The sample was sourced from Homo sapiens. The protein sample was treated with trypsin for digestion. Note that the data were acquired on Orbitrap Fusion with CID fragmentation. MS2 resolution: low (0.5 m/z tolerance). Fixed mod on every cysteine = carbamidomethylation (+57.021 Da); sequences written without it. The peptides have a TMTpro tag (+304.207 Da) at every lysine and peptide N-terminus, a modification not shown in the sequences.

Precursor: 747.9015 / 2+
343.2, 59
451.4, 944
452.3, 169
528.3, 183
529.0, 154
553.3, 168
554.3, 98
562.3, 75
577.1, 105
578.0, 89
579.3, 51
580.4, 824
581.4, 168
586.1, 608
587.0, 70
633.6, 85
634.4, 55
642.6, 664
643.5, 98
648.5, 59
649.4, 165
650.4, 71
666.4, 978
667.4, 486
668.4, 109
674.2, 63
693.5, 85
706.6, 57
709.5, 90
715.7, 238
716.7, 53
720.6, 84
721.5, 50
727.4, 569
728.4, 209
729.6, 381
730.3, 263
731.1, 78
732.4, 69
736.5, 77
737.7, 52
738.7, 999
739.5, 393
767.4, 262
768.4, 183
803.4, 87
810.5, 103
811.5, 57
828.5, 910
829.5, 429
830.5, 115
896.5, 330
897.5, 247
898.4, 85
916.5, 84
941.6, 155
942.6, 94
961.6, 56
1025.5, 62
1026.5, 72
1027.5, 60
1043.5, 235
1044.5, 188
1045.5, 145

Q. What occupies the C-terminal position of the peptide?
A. Lysine, symbol K.

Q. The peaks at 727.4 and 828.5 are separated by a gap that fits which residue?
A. Observed difference: 101.1. Matching residue: threonine (T). Residue mass: 101.0.

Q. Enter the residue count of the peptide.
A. Peptide length = 8 residues.

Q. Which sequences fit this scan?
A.
- M(+15.99)SSTTSEK	99%

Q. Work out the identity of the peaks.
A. y1 (451.4), y2-H2O (562.3), y2 (580.4), y2 13C (581.4), y3-H2O (649.4), b4-H2O (709.5), b4 (727.4), b4 13C (728.4), parent-H2O 2+ (738.7), y4 (768.4), b5-H2O (810.5), b5-H2O 13C (811.5), b5 (828.5), b5 13C (829.5), y7-H2O (1025.5), y7 (1043.5)

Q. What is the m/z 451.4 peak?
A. m/z 451.4 is assigned as y1, that is, the last residue (K), charge 1+.

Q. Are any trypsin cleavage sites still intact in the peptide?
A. None.

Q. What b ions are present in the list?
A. b4 and b5.